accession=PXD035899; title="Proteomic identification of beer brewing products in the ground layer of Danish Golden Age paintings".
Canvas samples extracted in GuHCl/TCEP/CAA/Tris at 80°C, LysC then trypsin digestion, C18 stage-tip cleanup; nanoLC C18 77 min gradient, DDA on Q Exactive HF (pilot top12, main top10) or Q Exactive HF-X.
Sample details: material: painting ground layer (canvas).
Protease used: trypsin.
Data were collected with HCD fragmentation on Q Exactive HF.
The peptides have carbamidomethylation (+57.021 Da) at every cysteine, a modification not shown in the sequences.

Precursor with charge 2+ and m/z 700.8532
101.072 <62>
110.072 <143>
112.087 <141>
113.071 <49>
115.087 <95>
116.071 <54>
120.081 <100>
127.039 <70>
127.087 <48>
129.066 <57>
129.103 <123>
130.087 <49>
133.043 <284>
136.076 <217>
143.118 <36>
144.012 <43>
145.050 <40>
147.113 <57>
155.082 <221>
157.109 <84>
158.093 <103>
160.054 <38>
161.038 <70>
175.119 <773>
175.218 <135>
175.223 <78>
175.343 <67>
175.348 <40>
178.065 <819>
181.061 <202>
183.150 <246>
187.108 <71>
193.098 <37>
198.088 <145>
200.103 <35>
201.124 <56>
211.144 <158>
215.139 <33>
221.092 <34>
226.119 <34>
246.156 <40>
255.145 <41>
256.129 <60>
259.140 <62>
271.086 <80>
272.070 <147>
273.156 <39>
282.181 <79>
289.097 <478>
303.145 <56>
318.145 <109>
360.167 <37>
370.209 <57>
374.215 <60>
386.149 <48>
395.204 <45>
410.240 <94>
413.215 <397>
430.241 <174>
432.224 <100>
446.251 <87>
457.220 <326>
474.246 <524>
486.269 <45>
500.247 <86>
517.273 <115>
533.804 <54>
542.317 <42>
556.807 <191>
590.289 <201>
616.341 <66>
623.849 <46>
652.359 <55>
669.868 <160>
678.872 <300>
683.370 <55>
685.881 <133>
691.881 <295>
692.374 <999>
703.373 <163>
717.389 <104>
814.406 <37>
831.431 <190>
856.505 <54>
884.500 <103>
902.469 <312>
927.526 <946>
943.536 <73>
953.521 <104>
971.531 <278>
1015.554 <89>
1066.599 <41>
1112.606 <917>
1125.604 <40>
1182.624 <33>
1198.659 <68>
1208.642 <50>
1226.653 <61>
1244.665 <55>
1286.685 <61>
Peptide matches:
* CQPLAQISEQAR - 0.99
Mods: only the fixed ones; Calculated mass: 1399.6878 Da; Precursor error: +2.9 ppm; Bonds covered: 9 of 11; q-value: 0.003; Measured neutral mass: 1399.692 Da; Termini: one end was not made by the enzyme
Labelled peaks: {"immonium Q": 101.072, "immonium R-NH3": 112.087, "a1": 133.043, "y1-H2O": 157.109, "y1-NH3": 158.093, "y1": 175.119, "y2": 246.156, "b2-H2O": 271.086, "b2-NH3": 272.070, "internal PLA": 282.181, "b2": 289.097, "y3": 374.215, "b3": 386.149, "internal QPLA": 410.240, "y10^2+": 556.807, "y5": 590.289, "y6": 703.373, "y7-NH3": 814.406, "y7": 831.431, "y8": 902.469, "y9": 1015.554, "y10": 1112.606}